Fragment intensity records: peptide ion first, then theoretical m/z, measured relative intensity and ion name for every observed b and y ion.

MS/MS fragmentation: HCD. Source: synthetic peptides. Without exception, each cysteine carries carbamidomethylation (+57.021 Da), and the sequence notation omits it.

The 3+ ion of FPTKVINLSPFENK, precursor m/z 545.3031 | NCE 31
147.113|5 [y1]
245.128|14 [b2]
261.156|21 [y2]
317.663|30 [y5^2]
346.176|2 [b3]
361.179|6 [y6^2]
390.198|10 [y3]
400.737|3 [b7^2]
457.279|4 [b8^2]
474.271|3 [b4]
500.795|3 [b9^2]
537.267|15 [y4]
549.321|1 [b10^2]
573.340|4 [b5]
634.320|100 [y5]
644.867|4 [y11^2]
686.424|5 [b6]
695.390|6 [y12^2]
721.352|29 [y6]
743.917|12 [y13^2]
800.466|13 [b7]
834.436|6 [y7]
913.551|5 [b8]
948.479|6 [y8]
1000.583|3 [b9]
1061.563|6 [y9]
1160.631|3 [y10]

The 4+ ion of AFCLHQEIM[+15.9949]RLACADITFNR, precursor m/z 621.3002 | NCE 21
218.619|3 [y3^2]
219.113|13 [b2]
269.143|19 [y4^2]
289.162|9 [y2]
325.685|12 [y5^2]
379.143|5 [b3]
436.230|41 [y3]
443.697|2 [b7^2]
496.248|2 [b12^3]
500.239|3 [b8^2]
537.278|100 [y4]
549.591|3 [b13^3]
573.271|2 [b14^3]
611.613|47 [b15^3]
618.638|3 [y15^3]
650.362|22 [y5]
664.324|7 [y16^3]
682.990|14 [b17^3]
702.019|10 [y17^3]
708.350|5 [b11^2]
742.361|3 [y12^2]
743.868|10 [b12^2]
755.363|63 [y18^3]
765.389|9 [y6]
804.385|8 [y19^3]
823.884|9 [b13^2]
836.426|4 [y7]
859.402|6 [b14^2]
916.916|79 [b15^2]
973.458|15 [b16^2]

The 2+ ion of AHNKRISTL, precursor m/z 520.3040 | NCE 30
132.102|5 [y1]
209.103|70 [b2]
233.150|5 [y2]
323.146|8 [b3]
404.233|10 [b7^2]
416.256|4 [y7^2]
454.757|17 [b8^2]
484.785|60 [y8^2]
589.367|11 [y5]
607.342|4 [b5]
717.462|18 [y6]
720.426|2 [b6]
807.458|4 [b7]
831.505|100 [y7]